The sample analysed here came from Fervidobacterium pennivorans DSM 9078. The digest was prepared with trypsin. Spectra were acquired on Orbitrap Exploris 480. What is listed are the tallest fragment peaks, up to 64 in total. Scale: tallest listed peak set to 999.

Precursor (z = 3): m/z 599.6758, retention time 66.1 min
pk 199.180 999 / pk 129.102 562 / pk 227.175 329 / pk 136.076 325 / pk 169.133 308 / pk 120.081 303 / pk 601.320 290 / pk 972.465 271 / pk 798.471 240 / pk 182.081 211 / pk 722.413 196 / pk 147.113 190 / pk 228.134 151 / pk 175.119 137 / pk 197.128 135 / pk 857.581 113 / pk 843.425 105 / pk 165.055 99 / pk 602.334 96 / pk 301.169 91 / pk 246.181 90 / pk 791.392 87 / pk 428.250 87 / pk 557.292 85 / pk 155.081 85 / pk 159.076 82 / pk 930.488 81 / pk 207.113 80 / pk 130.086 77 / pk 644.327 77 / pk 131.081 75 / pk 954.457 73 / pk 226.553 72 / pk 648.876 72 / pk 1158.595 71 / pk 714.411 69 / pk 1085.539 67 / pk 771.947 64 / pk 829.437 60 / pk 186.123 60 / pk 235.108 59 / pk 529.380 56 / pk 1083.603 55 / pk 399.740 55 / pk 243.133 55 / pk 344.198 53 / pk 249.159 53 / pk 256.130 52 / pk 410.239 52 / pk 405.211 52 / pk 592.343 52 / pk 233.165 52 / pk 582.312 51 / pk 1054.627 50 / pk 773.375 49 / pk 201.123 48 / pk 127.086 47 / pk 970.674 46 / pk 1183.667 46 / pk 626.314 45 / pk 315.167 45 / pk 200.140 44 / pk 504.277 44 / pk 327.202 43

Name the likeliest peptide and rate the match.
ILLNGKDITDLPVTER
Posterior probability: 99%

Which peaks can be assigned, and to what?
175.119 y1, 199.180 a2, 227.175 b2, 301.169 y5++, 405.211 y3, 504.277 y4, 601.320 y5, 714.411 y6, 829.437 y7, 930.488 y8, 1083.603 b10, 1158.595 y10